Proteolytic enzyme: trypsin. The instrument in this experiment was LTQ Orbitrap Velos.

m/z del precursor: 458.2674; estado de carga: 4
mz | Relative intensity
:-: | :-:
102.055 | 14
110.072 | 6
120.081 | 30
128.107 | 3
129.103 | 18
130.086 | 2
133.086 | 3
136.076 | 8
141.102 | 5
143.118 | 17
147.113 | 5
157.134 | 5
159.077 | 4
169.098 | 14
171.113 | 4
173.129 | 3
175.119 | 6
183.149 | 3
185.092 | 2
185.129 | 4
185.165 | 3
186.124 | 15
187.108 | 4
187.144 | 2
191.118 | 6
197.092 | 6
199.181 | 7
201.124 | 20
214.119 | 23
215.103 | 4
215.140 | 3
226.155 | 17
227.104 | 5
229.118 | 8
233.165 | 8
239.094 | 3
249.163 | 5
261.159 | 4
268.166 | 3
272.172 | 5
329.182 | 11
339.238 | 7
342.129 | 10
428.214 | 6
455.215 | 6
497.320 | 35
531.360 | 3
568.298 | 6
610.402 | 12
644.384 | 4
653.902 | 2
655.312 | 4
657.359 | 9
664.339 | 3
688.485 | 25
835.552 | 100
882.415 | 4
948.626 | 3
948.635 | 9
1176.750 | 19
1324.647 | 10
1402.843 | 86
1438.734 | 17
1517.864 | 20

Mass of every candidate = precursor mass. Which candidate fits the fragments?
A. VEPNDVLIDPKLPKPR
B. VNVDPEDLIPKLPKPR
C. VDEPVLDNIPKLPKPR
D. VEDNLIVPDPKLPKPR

B fits best.

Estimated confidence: confident, 99%
Matched peaks: 175.119 is y1, 272.172 is y2, 497.320 is y4, 249.163 is y4 2+, 610.402 is y5, 835.552 is y7, 948.635 is y8, 531.360 is y9 2+, 1176.750 is y10, 1402.843 is y12, 1517.864 is y13, 214.119 is b2, 428.214 is b4, 882.415 is b8, 197.092 is b2-NH3, 186.124 is a2, 187.108 is int. VD-CO, 201.124 is int. DL-CO, 215.103 is int. VD, 226.155 is int. PK, 227.104 is int. PE, 229.118 is int. DL, 339.238 is int. IPK, 342.129 is int. DPE, 455.215 is int. PEDL, 568.298 is int. PEDLI, 102.055 is immonium E